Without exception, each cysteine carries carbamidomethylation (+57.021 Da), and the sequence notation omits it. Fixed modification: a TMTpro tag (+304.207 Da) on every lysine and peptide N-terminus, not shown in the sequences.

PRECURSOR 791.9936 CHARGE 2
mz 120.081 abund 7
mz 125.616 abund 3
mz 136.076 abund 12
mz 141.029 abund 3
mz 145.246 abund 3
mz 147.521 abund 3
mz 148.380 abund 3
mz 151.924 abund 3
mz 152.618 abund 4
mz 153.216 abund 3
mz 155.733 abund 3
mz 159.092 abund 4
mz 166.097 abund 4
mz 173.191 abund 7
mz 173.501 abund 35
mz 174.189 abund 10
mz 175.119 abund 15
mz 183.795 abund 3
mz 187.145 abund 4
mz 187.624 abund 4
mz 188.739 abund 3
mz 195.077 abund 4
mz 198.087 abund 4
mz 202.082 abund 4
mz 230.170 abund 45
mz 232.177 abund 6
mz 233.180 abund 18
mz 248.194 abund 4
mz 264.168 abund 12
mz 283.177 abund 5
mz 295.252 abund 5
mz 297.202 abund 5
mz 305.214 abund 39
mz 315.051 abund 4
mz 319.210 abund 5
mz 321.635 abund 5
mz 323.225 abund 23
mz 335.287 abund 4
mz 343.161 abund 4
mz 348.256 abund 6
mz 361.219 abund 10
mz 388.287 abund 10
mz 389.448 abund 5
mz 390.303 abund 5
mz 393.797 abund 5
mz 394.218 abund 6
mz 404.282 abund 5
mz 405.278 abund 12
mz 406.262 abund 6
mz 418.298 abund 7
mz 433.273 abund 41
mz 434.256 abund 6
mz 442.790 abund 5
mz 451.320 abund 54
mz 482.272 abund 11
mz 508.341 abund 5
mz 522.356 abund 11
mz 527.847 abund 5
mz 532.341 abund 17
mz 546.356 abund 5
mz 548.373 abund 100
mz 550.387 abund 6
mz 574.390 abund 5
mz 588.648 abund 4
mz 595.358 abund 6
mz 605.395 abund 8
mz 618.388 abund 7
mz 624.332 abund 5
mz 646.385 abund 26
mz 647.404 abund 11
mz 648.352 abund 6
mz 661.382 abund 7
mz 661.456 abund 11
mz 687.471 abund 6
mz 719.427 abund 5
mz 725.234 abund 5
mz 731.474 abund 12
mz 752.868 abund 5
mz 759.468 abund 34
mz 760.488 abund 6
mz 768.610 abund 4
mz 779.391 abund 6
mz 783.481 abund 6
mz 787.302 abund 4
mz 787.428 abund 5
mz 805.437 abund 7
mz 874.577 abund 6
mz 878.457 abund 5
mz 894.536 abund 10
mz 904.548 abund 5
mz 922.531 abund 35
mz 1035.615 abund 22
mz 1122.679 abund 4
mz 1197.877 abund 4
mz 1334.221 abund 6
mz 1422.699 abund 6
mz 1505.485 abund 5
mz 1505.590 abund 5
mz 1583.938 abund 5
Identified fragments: 451.320 y1 +K, 548.373 y2 +P, 661.456 y3 +I, 433.273 b1 +Q, 532.341 b2 +V, 646.385 b3 +N, 759.468 b4 +L, 922.531 b5 +Y, 1035.615 b6 +I, 405.278 a1, 618.388 a3, 731.474 a4, 894.536 a5, 783.481 precursor-NH3++, 136.076 imm. Y, 305.214 whole tag
Proposed sequence: QVNLYIPK
Match probability: 98%
Modifications: only the fixed ones | Chemical formula: C62[13C]14H125N13[15N]4O18 | Monoisotopic mass: 1581.9740 Da | Error: -0.8 ppm | Backbone bonds with an ion: 7 of 7 | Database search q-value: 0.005 | Residues the ladder does not order: none

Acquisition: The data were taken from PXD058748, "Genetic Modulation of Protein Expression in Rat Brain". Species: Rattus norvegicus. Recorded for this sample: material: whole brain. The protein sample was treated with trypsin for digestion. Fragmentation was carried out by HCD, with Orbitrap Fusion as the instrument.